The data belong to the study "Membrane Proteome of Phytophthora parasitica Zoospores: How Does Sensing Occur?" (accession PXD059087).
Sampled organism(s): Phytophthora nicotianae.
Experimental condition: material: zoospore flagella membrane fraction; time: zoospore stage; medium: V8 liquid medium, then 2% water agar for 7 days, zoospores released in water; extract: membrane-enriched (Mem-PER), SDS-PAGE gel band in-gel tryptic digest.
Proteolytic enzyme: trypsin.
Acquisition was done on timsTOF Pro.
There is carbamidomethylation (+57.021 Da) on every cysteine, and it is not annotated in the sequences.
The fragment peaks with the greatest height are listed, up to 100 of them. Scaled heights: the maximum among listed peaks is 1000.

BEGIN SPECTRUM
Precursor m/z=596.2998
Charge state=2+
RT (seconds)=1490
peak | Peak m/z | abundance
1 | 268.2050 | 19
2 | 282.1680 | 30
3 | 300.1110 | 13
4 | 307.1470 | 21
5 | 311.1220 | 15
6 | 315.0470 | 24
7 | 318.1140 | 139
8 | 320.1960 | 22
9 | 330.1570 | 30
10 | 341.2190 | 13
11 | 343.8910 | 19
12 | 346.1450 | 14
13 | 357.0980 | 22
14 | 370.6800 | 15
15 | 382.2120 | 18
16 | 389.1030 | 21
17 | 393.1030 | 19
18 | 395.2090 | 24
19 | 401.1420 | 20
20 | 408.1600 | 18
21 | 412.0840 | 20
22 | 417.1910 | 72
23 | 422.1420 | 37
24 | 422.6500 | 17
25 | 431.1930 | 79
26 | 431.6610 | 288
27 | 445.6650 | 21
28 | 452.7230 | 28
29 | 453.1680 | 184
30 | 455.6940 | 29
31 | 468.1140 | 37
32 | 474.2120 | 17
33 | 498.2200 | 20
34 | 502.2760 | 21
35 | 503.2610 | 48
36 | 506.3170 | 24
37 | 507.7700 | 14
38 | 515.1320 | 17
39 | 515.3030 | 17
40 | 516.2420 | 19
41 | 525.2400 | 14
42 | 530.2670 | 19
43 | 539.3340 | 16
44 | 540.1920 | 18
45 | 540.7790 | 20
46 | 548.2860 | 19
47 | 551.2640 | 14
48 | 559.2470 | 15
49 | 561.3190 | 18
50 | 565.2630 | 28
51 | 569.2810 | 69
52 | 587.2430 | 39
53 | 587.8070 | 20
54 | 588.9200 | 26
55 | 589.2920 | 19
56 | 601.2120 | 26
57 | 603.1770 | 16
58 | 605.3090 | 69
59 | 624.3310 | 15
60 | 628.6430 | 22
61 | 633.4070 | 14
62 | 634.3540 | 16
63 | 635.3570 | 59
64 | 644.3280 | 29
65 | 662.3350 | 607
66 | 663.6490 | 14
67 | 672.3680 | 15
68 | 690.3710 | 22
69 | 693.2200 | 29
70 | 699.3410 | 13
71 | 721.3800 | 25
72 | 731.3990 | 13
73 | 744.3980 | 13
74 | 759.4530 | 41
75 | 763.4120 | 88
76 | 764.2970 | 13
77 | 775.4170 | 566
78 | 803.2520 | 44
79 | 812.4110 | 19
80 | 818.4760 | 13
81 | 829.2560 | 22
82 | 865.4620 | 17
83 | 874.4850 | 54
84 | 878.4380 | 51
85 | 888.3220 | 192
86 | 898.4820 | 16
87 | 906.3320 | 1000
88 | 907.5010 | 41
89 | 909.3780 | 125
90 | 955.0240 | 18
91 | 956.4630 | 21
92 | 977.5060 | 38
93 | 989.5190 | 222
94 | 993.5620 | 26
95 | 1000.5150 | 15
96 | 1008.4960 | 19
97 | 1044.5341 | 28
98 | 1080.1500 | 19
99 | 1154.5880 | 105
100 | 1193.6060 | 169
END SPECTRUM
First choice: AMDVLGGAGICK 99%
Chemical formula: C49H86N14O16S2
Theoretical neutral mass: 1190.5788 Da
Precursor error: +5.3 ppm
Bonds covered: 7 of 11
Peak labels: y7 662.3350; y8 775.4170; y10 989.5190; b3 318.1140; y6 605.3090; b6-H2O 569.2810; y9 874.4850; y2 307.1470; y5 548.2860; b5 530.2670; internal MDV 346.1450